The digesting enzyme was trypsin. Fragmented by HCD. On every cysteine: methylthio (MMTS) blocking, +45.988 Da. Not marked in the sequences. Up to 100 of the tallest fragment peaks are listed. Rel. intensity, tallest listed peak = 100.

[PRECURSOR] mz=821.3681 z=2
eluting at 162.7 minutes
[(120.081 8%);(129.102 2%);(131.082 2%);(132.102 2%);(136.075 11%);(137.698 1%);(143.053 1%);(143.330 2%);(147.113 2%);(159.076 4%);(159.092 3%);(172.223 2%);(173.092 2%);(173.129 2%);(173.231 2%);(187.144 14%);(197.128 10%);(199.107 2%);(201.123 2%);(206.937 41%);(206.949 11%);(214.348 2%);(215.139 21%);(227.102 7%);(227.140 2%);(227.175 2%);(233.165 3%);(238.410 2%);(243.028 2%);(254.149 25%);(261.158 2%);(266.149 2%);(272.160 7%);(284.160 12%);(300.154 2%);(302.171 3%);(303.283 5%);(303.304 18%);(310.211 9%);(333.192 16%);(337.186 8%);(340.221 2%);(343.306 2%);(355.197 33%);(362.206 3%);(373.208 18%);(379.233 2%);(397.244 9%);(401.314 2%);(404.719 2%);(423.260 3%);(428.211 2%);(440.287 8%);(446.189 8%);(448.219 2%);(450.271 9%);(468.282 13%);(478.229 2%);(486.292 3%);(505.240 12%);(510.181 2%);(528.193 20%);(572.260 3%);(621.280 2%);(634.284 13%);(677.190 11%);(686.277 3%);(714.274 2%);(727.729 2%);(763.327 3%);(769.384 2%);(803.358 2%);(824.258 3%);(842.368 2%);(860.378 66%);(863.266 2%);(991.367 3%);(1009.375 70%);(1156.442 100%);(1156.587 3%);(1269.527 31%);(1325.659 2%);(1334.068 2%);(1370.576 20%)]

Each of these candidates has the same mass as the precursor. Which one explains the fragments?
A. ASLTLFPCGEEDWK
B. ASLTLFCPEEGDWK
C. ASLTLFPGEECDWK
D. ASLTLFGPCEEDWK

Chosen: B (ASLTLFCPEEGDWK). The b and y ion matches total 12 for A, 15 for B, 11 for C and 11 for D.

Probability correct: 99%
Interpreted peaks:
1156.442	y9+
1009.375	y8+
860.378	y7+
355.197	b4-H2O+
1269.527	y10+
254.149	b3-H2O+
215.139	internal-LT
1370.576	y11+
528.193	internal-PEEGD
373.208	b4+
333.192	y2+
187.144	internal-LT-CO
634.284	y5+
468.282	b5-H2O+
284.160	internal-SLT-H2O
505.240	y4+
197.128	internal-LT-H2O
120.081	imm(F)
227.102	internal-PE
272.160	b3+
159.076	b2+
763.327	y6+
159.092	imm(W)
302.171	internal-SLT
991.367	y8-H2O+
486.292	b5+
233.165	internal-LF-CO
362.206	internal-TLF
201.123	internal-SL
842.368	y7-H2O+
147.113	y1+
173.129	internal-SL-CO
448.219	y3+
261.158	internal-LF
714.274	internal-PEEGDW
129.102	y1-H2O+
199.107	internal-PE-CO
131.082	a2+